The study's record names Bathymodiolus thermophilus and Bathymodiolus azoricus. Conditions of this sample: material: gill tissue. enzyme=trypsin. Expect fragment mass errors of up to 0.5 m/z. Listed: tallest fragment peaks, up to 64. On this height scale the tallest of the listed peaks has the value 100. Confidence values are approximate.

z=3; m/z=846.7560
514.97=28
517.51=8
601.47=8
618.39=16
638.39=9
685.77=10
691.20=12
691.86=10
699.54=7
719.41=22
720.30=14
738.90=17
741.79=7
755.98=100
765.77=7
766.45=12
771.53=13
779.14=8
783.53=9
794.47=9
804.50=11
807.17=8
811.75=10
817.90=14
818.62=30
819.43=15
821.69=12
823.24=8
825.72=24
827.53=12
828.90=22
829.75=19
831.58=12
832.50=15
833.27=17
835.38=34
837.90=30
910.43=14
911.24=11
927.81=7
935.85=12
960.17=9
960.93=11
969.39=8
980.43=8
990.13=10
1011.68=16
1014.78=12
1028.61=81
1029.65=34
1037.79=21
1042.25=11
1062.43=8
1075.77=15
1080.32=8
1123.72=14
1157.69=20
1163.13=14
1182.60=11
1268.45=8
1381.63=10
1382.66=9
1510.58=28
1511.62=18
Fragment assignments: 514.97 y9 2+; 517.51 y4; 601.47 y5-NH3; 618.39 y5; 685.77 y12 2+; 691.20 b13 2+; 719.41 y6; 755.98 b14 2+; 771.53 y14 2+; 804.50 b15 2+; 818.62 y7; 819.43 y7 13C; 823.24 b8-H2O; 910.43 b17 2+; 935.85 y17 2+; 960.93 b18 2+; 969.39 a9; 980.43 b9-NH3; 1011.68 b19 2+; 1028.61 y9; 1029.65 y9 13C; 1037.79 y19 2+; 1075.77 b20 2+; 1123.72 y21 2+; 1157.69 y10; 1182.60 b22 2+; 1268.45 b12; 1381.63 b13; 1382.66 b13 13C; 1510.58 b14; 1511.62 b14 13C
Potential peptides: {"YEGDGFGDRGDVIEPIVTTQTIR": "99%"}
Formula: C110H172N30O39 | Calculated monoisotopic mass: 2537.2398 Da | Precursor mass error: +2.5 ppm | Explained intensity: 59% | Bonds covered: 15 of 22 | Residues the ladder does not order: Y1-E2, G3-D4, G5-F6, G7-R9, G10-D11, T21-I22